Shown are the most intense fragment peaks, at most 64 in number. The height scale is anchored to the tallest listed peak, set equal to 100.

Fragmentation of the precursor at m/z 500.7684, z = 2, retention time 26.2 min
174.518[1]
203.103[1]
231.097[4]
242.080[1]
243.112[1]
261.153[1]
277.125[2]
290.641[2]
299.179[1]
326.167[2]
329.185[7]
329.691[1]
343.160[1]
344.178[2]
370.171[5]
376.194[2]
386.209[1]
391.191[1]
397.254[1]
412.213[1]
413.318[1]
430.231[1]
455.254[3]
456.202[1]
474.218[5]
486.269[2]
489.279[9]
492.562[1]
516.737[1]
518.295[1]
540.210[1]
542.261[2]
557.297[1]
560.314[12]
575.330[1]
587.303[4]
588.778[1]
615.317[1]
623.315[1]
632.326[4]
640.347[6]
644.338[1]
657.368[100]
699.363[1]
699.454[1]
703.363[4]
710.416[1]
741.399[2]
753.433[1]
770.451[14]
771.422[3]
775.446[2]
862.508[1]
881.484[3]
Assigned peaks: 657.368 y5 | 770.451 y6 | 560.314 y4 | 329.185 y5++ | 640.347 y5-NH3 | 231.097 b2 | 881.484 y7-H2O | 344.178 b3 | 326.167 b3-H2O | 753.433 y6-NH3 | 203.103 a2
Suggested sequence: TELPE(cam)NLK
ID confidence: very weak

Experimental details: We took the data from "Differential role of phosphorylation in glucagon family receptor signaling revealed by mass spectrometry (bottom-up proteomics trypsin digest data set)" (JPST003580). Species of origin: Homo sapiens. Protease used: trypsin.